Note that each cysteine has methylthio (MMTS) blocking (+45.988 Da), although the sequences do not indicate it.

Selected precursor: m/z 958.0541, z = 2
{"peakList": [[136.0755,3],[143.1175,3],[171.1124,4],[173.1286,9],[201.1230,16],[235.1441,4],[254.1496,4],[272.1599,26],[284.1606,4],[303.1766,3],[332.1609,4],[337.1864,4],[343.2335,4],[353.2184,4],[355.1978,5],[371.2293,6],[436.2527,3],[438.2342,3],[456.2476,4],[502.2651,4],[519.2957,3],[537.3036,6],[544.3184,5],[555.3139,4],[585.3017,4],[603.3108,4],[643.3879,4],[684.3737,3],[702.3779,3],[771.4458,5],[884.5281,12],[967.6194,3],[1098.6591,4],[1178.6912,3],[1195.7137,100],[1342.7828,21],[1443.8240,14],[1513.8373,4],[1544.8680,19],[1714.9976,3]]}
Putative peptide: TVAVTTFPTILQVQIQR
Assignment confidence: 99%
Chemical formula: C87H147N23O25
Error: -0.1 ppm
Share of listed intensity explained: 80%
Bonds covered: 12 of 16
From protein: Ubiquitin carboxyl-terminal hydrolase 2 (UBP2, Q01476)
Species: Saccharomyces cerevisiae
Measured neutral mass: 1914.094 Da
Order not shown by the fragments: T1-V2, T9-I10, Q14-I15, Q16-R17
Matched peaks:
303.1766 y2
544.3184 y4
643.3879 y5
771.4458 y6
884.5281 y7
1098.6591 y9
1195.7137 y10
1342.7828 y11
1443.8240 y12
1544.8680 y13
201.1230 b2
272.1599 b3
371.2293 b4
1178.6912 y10-NH3
254.1496 b3-H2O
353.2184 b4-H2O
555.3139 b6-H2O
702.3779 b7-H2O
173.1286 a2
343.2335 a4
143.1175 internal VA-CO
171.1124 internal VA

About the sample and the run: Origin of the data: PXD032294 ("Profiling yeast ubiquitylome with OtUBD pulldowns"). The sample was sourced from Saccharomyces cerevisiae. The sample: material: whole cell lysate, affinity pulldown eluate; medium: YPD; time: mid-exponential phase. Protein cleavage by trypsin. Source instrument: Q Exactive.